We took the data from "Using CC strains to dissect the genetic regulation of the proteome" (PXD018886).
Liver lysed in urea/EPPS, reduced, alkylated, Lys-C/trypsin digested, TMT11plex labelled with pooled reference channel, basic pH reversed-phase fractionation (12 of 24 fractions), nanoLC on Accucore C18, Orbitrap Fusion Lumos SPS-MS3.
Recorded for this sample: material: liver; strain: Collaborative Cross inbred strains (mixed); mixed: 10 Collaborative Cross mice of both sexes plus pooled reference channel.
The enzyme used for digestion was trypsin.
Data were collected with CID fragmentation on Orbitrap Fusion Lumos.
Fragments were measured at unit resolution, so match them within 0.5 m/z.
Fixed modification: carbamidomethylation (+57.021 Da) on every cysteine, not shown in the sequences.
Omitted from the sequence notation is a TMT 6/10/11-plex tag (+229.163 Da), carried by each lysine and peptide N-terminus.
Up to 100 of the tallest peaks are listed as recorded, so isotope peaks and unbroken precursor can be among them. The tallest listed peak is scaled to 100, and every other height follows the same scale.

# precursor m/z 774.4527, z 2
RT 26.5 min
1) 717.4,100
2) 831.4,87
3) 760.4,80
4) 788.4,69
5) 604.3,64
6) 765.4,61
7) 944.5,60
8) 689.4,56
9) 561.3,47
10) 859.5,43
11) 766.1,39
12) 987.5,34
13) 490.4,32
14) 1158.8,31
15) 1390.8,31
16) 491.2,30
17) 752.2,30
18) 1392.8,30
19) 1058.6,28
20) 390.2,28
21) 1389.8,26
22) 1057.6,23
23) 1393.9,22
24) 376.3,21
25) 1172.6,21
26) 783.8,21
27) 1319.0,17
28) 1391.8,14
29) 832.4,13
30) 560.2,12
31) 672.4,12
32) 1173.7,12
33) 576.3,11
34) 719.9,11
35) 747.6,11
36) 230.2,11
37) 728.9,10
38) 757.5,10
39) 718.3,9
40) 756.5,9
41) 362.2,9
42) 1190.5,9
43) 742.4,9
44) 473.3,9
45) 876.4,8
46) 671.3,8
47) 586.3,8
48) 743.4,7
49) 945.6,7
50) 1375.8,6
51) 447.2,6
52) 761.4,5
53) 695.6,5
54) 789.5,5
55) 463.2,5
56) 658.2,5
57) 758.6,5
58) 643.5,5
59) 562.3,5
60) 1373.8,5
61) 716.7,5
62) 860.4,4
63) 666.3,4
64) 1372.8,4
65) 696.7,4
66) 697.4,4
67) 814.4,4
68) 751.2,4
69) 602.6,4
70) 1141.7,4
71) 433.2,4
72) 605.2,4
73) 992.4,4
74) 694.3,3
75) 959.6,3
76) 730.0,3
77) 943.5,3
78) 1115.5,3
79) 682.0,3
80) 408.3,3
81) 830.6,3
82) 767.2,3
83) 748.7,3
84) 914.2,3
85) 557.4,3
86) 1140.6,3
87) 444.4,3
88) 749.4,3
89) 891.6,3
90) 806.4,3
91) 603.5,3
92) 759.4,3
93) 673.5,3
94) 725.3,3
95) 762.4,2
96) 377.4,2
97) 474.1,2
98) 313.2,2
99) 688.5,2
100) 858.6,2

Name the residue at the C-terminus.
Lysine, written K.

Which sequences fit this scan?
CTLLAAQANK, probability 99%

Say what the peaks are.
- a1, 362.2
- y1, 376.3
- y1 13C, 377.4
- b1, 390.2
- a2, 463.2
- y2-NH3 or b2-H2O, 473.3
- y2, 490.4
- y3, 561.3
- y3 13C, 562.3
- a3, 576.3
- b3-H2O, 586.3
- b3, 604.3
- b3 13C, 605.2
- y4-H2O, 671.3
- y4-NH3, 672.4
- y4-NH3 13C, 673.5
- y4, 689.4
- b4, 717.4
- b4 13C, 718.3
- y5-H2O, 742.4
- y5, 760.4
- y5 13C, 761.4
- prec-H2O++, 765.4
- b5, 788.4
- b5 13C, 789.5
- y6-NH3, 814.4
- y6, 831.4
- y6 13C, 832.4
- b6, 859.5
- b6 13C, 860.4
- y7, 944.5
- y7 13C, 945.6
- b7, 987.5
- y8, 1057.6
- b8, 1058.6
- y9-H2O, 1140.6
- y9-NH3, 1141.7
- y9, 1158.8
- b9, 1172.6
- b9 13C, 1173.7

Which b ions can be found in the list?
b1, b3, b4, b5, b6, b7, b8 and b9.

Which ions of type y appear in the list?
y1, y2, y3, y4, y5, y6, y7, y8 and y9.

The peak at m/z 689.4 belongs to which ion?
The peak at m/z 689.4 is y4: the last 4 residues (QANK), charge 1+.